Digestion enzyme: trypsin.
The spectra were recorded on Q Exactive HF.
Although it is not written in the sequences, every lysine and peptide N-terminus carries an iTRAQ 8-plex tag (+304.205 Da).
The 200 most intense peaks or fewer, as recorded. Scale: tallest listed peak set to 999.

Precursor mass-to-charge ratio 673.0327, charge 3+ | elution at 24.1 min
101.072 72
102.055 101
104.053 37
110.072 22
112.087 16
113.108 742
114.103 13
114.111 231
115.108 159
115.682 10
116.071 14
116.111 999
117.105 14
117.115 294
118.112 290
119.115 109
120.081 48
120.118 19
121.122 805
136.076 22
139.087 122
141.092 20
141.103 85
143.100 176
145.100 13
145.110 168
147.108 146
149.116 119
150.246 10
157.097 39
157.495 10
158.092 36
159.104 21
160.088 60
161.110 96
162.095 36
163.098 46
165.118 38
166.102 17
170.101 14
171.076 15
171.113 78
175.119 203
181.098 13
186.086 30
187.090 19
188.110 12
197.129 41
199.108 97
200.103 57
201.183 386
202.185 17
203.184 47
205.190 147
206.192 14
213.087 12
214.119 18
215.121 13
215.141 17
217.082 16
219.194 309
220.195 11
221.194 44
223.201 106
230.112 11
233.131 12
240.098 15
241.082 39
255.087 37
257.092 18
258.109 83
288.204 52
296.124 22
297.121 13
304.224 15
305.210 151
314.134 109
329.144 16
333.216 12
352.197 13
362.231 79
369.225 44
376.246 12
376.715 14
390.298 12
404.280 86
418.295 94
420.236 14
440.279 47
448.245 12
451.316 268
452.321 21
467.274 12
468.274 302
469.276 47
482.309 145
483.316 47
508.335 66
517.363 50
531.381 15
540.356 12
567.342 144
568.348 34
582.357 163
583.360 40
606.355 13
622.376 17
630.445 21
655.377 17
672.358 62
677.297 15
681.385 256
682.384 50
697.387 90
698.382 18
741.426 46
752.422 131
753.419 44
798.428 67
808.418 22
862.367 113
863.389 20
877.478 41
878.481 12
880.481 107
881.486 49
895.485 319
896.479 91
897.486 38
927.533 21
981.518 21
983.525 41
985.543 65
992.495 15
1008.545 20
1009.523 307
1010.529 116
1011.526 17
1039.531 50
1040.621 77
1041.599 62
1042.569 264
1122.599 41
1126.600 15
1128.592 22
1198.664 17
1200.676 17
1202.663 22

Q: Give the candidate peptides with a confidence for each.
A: YVNAQEIPTDMK
Probability correct: 99%

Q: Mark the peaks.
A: Q immonium = 101.072, E immonium = 102.055, M immonium = 104.053, tag reporter = 113.108, tag reporter = 114.103, tag reporter = 114.111, tag reporter = 115.108, tag reporter = 116.111, tag reporter = 117.105, tag reporter = 117.115, tag reporter = 118.112, tag reporter = 119.115, tag reporter = 120.118, tag reporter = 121.122, Y immonium = 136.076, internal-PTD-18 = 296.124, intact tag = 305.210, internal-PTD = 314.134, internal-AQE = 329.144, a1 = 440.279, y5^2 = 448.245, y1 = 451.316, y1+i = 452.321, b1 = 468.274, b1+i = 469.276, b2 = 567.342, b2+i = 568.348, y2 = 582.357, y2+i = 583.360, b3 = 681.385, b3+i = 682.384, y3 = 697.387, b4 = 752.422, b4+i = 753.419, y4 = 798.428, y5-18 = 877.478, y5-18+i = 878.481, b5 = 880.481, b5+i = 881.486, y5 = 895.485, b6-17 = 992.495, b6 = 1009.523, b6+i = 1010.529, b6+2i = 1011.526, b7 = 1122.599

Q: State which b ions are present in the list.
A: b1, b2, b3, b4, b5, b6 and b7.

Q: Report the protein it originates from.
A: NADH dehydrogenase [ubiquinone] iron-sulfur protein 8, mitochondrial (A0A3Q1FR88), residues 38 to 49; number of other genes with the same peptide: 1.

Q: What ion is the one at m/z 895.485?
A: mz=895.485; ion=y5; description=the last 5 residues (PTDMK), charge 1+

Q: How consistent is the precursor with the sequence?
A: The calculated m/z equals 673.0343; accordingly, the error equals -2.4 ppm.